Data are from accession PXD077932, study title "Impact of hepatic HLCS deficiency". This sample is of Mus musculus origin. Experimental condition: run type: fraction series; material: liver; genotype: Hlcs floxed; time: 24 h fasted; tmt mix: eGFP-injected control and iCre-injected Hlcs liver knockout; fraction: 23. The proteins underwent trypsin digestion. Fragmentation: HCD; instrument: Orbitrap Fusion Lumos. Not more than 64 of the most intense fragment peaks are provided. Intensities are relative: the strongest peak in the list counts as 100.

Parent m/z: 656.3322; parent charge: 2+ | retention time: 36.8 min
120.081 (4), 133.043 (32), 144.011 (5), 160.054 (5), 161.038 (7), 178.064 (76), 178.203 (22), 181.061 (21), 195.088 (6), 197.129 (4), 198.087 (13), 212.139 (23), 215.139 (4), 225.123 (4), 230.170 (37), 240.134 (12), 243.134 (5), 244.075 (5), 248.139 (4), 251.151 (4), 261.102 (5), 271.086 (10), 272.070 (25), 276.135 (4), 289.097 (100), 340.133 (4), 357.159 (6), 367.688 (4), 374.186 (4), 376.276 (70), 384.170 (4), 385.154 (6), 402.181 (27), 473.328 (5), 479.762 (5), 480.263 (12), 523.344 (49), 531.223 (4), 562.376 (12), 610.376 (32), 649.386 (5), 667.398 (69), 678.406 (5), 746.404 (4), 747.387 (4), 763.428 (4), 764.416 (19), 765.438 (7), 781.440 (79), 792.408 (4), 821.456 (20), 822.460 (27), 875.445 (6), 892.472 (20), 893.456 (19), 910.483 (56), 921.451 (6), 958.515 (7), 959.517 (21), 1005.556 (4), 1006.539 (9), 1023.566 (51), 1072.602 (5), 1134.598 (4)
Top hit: C[+57.0215]QLENGSFK[+229.1629] - secure
Modified residues: carbamidomethylation on C1 and a TMT 6/10/11-plex tag on K9; Calculated mass: 1310.6492 Da; Precursor mass error: +0.5 ppm; Bond coverage: 7 of 8; Source protein: Complement C5 (C5, P06684); Species: Mus musculus; Measured neutral mass: 1310.650 Da
Labelled peaks: 120.08 is immonium F, 133.04 is a1, 215.14 is internal LE-CO, 225.12 is internal LE-H2O, 230.17 is cleaved tag, 243.13 is internal LE, 261.10 is a2, 271.09 is b2-H2O, 272.07 is b2-NH3, 289.10 is b2, 374.19 is a3, 376.28 is y1, 384.17 is b3-H2O, 385.15 is b3-NH3, 402.18 is b3, 523.34 is y2, 531.22 is b4, 610.38 is y3, 649.39 is y4-H2O, 667.40 is y4, 763.43 is y5-H2O, 764.42 is y5-NH3, 781.44 is y5, 892.47 is y6-H2O, 893.46 is y6-NH3, 910.48 is y6, 1005.56 is y7-H2O, 1006.54 is y7-NH3, 1023.57 is y7, 1134.60 is y8-NH3